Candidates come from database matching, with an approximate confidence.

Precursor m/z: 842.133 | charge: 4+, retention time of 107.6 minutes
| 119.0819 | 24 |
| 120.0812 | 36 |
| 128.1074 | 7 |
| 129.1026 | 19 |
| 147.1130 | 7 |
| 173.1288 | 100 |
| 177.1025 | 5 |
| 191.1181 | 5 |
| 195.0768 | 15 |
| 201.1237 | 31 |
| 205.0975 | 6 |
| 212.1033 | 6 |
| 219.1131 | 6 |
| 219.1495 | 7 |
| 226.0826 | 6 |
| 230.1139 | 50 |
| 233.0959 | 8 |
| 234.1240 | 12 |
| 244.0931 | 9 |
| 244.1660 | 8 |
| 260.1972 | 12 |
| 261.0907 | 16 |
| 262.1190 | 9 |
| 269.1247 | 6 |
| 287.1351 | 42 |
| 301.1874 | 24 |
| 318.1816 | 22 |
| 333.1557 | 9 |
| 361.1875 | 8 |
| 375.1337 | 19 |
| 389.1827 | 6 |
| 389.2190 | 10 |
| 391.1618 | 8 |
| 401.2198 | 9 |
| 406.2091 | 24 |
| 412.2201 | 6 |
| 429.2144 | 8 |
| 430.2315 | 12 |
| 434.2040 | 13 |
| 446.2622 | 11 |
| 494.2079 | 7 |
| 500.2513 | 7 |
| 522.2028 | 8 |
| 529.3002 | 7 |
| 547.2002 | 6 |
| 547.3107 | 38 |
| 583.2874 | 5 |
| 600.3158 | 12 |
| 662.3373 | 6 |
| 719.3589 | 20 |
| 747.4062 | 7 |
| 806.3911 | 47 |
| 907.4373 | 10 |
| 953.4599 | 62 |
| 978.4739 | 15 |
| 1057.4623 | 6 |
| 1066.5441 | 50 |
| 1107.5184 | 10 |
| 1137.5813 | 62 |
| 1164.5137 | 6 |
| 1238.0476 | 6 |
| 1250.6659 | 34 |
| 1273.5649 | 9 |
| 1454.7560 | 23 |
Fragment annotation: {"a2": 173.13, "imm F": 120.08, "b2": 201.12, "y3": 301.19, "internal FVA": 318.18, "internal MEN": 375.13, "y1-18": 129.10, "y9": 978.47, "y4": 430.23, "y10": 1107.52, "y8": 907.44, "internal NFV": 361.19, "y2": 244.17, "internal MENF": 522.20, "internal ENF": 391.16, "y1": 147.11, "y7": 747.41, "y5": 529.30, "y4-18": 412.22}
Hits: {"TVMENFVAFVDKC(+57.02)C(+57.02)AADDK(+57.02)EAC(+57.02)FAVEGPK": "speculative, 15%", "TVMENFVAFVDK(+57.02)C(+57.02)C(+57.02)AADDKEAC(+57.02)FAVEGPK": "speculative, 15%"}
The doubt is over which residue is modified.

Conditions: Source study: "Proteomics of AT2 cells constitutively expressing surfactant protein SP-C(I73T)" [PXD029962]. Species of origin: Mus musculus. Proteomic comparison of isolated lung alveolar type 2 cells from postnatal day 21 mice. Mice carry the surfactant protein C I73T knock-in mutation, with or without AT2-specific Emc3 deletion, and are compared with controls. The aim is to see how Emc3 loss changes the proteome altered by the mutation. Sample details: strain: C57BL/6J; material: isolated lung alveolar type 2 cells; genotype: wild type (WT/CreERT). Digested with trypsin. Measured on Q Exactive HF (HCD).